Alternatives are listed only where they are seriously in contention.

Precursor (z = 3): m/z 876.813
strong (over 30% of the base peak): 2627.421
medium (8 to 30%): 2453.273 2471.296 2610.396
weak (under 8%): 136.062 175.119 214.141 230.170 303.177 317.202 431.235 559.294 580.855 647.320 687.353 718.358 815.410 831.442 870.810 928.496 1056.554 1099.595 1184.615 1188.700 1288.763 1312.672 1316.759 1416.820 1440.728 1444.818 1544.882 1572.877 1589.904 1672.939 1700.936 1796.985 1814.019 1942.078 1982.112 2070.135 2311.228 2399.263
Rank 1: (+229.16)-SNSEALK(+229.16)QQQQLQQQQQR, 0.99
Formula: C103[13C]8H188N34[15N]2O37
Bonds covered: 15 of 17
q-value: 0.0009
Species: Homo sapiens
Residues the ladder does not order: N2-E4
Identified fragments:
175.119 → y1 +R
303.177 → y2 +Q
431.235 → y3 +Q
559.294 → y4 +Q
687.353 → y5 +Q
815.410 → y6 +Q
928.496 → y7 +L
1056.554 → y8 +Q
1184.615 → y9 +Q
1312.672 → y10 +Q
1440.728 → y11 +Q
1982.112 → y14 +ALK(+229.16)
317.202 → b1 +(+229.16)-S
647.320 → b4 +NSE
718.358 → b5 +A
831.442 → b6 +L
1188.700 → b7 +K(+229.16)
1316.759 → b8 +Q
1444.818 → b9 +Q
1572.877 → b10 +Q
1700.936 → b11 +Q
1814.019 → b12 +L
1942.078 → b13 +Q
2070.135 → b14 +Q
1099.595 → b15^2 +Q
1796.985 → b12-NH3
1288.763 → a8
1416.820 → a9
1544.882 → a10
1672.939 → a11
870.810 → precursor-H2O^3
230.170 → intact tag

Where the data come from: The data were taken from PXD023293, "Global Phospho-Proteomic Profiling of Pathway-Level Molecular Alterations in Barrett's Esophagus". Biological source: Homo sapiens. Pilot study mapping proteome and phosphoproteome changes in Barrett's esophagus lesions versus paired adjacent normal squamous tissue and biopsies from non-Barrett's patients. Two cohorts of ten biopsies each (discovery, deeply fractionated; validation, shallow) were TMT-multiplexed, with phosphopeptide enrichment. The sample: material: esophageal biopsy; multiplexed: Barrett's esophagus, paired adjacent normal and non-Barrett's control biopsies. The enzyme used for digestion was trypsin. The instrument in this experiment was Q Exactive HF-X. Fragments with a clear isotope pattern were recalculated as singly charged ions.